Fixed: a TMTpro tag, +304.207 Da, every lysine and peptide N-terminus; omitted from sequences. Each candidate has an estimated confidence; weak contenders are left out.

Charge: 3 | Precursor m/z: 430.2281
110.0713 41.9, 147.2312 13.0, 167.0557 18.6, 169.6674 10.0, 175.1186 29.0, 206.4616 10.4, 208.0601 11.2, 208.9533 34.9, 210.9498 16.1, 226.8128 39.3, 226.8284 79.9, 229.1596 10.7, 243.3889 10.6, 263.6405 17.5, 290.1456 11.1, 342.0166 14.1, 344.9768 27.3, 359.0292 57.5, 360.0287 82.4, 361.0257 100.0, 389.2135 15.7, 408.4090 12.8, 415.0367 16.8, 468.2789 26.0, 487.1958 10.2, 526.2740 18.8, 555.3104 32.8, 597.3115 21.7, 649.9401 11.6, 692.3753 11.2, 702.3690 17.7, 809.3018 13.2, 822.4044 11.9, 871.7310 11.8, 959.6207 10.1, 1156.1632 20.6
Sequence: YSHAHVDR (confidence 99%)
Mass error: -1.6 ppm | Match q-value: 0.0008 | Order not fixed by the main ion series: none
Explained peaks: y1 at 175.1186; y2 at 290.1456; y3 at 389.2135; y4 at 526.2740; y4^2 at 263.6405; y5 at 597.3115; b1 at 468.2789; b2 at 555.3104; b3 at 692.3753; Imm-H at 110.0713

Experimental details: Digestion: trypsin. Measured on Orbitrap Fusion Lumos.